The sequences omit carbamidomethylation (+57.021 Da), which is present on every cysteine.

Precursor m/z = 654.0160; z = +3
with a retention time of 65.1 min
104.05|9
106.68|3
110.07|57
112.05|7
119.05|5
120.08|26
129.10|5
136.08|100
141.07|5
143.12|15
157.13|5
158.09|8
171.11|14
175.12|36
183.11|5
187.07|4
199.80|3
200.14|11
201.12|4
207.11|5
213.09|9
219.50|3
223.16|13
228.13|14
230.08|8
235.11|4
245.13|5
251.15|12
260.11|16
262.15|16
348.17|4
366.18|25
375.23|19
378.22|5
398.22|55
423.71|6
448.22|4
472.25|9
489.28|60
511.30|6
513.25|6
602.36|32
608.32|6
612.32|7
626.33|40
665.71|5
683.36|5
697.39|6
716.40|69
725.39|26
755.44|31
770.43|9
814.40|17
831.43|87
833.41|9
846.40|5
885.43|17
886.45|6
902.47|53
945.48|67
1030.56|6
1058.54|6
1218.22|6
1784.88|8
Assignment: LFHIDVYGLADNLNLSR [99%]
Modified residues: none
Formula: C89H138N24O26
Calculated monoisotopic mass: 1959.0214 Da
Error: +2.4 ppm
Intensity explained: 81%
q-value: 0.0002
From protein: Adenylate/guanylate cyclase catalytic (TPE_0017, S5ZR62)
Order not fixed by the main ion series: L1-H3, Y7-G8
Explained peaks:
104.05|9 <unassigned>
106.68|3 <unassigned>
110.07|57 <imm(H)>
112.05|7 <unassigned>
119.05|5 <unassigned>
120.08|26 <imm(F)>
129.10|5 <unassigned>
136.08|100 <imm(Y)>
141.07|5 <unassigned>
143.12|15 <int(GL-CO)>
157.13|5 <unassigned>
158.09|8 <y1-NH3>
171.11|14 <int(GL)>
175.12|36 <y1>
183.11|5 <int(LS-H2O)>
187.07|4 <int(AD)>
199.80|3 <unassigned>
200.14|11 <int(NL-CO)>
201.12|4 <int(LS)>
207.11|5 <unassigned>
213.09|9 <unassigned>
219.50|3 <unassigned>
223.16|13 <int(HI-CO)>
228.13|14 <int(NL)>
230.08|8 <int(DN)>
235.11|4 <unassigned>
245.13|5 <y2-NH3>
251.15|12 <int(HI)>
260.11|16 <unassigned>
262.15|16 <y2>
348.17|4 <unassigned>
366.18|25 <int(HID)>
375.23|19 <y3>
378.22|5 <unassigned>
398.22|55 <b3>
423.71|6 <unassigned>
448.22|4 <unassigned>
472.25|9 <y4-NH3>
489.28|60 <y4>
511.30|6 <b4>
513.25|6 <int(FHID)>
602.36|32 <y5>
608.32|6 <unassigned>
612.32|7 <unassigned>
626.33|40 <b5>
665.71|5 <unassigned>
683.36|5 <unassigned>
697.39|6 <unassigned>
716.40|69 <y6>
725.39|26 <b6>
755.44|31 <unassigned>
770.43|9 <unassigned>
814.40|17 <y7-NH3>
831.43|87 <y7>
833.41|9 <unassigned>
846.40|5 <unassigned>
885.43|17 <y8-NH3>
886.45|6 <unassigned>
902.47|53 <y8>
945.48|67 <b8>
1030.56|6 <unassigned>
1058.54|6 <unassigned>
1218.22|6 <unassigned>
1784.88|8 <unassigned>

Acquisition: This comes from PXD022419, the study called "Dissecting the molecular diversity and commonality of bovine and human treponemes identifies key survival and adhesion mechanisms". Recorded for this sample: organism: Treponema pedis; material: cell pellet. Digested with trypsin. Data acquired on Q Exactive.